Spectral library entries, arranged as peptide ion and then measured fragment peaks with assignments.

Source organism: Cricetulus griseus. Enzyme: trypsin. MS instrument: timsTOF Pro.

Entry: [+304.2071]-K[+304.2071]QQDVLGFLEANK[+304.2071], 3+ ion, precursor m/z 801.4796
[120.0810,10.4] <imm. F>
[159.0900,2.2]
[233.1830,2.8]
[253.2440,66.2]
[255.2500,78.1]
[257.2560,89.6]
[261.2700,94.0]
[265.2840,100.0]
[451.3170,4.4] <y1+>
[565.3600,5.9] <y2+>
[636.3970,8.6] <y3+>
[646.9080,3.0]
[688.9140,2.5]
[765.4390,10.5] <y4+>
[878.5220,7.0] <y5+>
[1025.6000,2.1] <y6+>
[1082.6190,3.6] <y7+>
[1108.6591,19.9] <b4+>
[1112.6410,2.3]
[1121.1450,5.1]
[1125.1541,6.8]
[1207.7209,14.0] <b5+>
[1320.8070,14.8] <b6+>
[1377.8240,17.0] <b7+>
[1496.9030,4.6] <a8+>
[1524.8890,12.2] <b8+>
[1604.8960,4.4]
[1637.9821,10.9] <b9+>
[1767.0229,8.1] <b10+>
[1838.0500,3.3] <b11+>
[1952.0590,4.2]
[2098.1699,2.5]
[2170.2529,3.9]
[2242.2830,20.0]
[2244.2891,9.2]
[2246.2949,24.0]
[2385.3889,12.2]
[2400.4109,10.2]
[2402.4189,86.8] <p+>
[2722.4500,2.4]
Posterior probability: 99%

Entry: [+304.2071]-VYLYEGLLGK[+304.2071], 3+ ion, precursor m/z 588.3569
[110.0760,3.6]
[136.0770,72.3] <imm. Y>
[144.0920,3.4]
[167.0850,3.4]
[237.0960,8.0]
[239.1560,19.9]
[253.2430,62.7]
[255.2500,80.6]
[257.2570,100.0]
[259.2640,78.9]
[261.1110,3.0]
[261.2700,77.8]
[265.2840,82.7]
[285.1370,5.6]
[305.2110,3.5] <cleaved tag>
[313.2090,3.2]
[317.1850,6.1]
[337.2570,3.8]
[353.1560,3.3]
[357.2000,7.1]
[369.1690,4.6]
[376.2920,3.4] <a1+>
[404.2830,13.7] <b1+>
[451.3150,6.9] <y1+>
[489.3020,3.7]
[508.3410,22.8] <y2+>
[539.3500,6.4] <a2+>
[548.3740,6.6]
[566.3450,2.9]
[567.3450,36.2] <b2+>
[579.3700,3.1]
[609.3190,4.4]
[621.4230,8.6] <y3+>
[652.4260,3.3] <a3+>
[675.4350,8.4]
[680.4270,40.4] <b3+>
[815.4950,4.3] <a4+>
[843.4900,15.8] <b4+>
[972.5410,4.4] <b5+>
[1029.5720,4.5] <b6+>
Posterior probability: 99%